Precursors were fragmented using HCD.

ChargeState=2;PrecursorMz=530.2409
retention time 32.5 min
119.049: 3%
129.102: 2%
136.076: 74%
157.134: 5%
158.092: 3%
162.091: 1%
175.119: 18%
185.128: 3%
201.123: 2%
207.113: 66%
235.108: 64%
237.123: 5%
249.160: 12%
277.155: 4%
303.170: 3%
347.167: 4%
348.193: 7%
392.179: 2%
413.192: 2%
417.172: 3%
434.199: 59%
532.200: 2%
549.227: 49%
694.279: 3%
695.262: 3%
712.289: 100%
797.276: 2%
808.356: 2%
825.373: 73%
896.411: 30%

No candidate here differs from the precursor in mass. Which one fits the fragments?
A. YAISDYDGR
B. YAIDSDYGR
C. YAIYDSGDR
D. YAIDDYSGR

C, YAIYDSGDR. b and y ions with a match: 8 for A, 7 for B, 10 for C and 7 for D.

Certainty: firm, 99%
Labelled peaks: 136.08: imm. Y, 157.13: internal AI-CO, 158.09: y(1)-NH3, 175.12: y(1), 185.13: internal AI, 207.11: a(2), 235.11: b(2), 249.16: internal IY-CO, 277.16: internal IY, 347.17: y(3), 348.19: b(3), 392.18: internal IYD, 413.19: y(7)++, 417.17: y(4)-NH3, 434.20: y(4), 532.20: y(5)-NH3, 549.23: y(5), 694.28: y(6)-H2O, 695.26: y(6)-NH3, 712.29: y(6), 825.37: y(7), 896.41: y(8)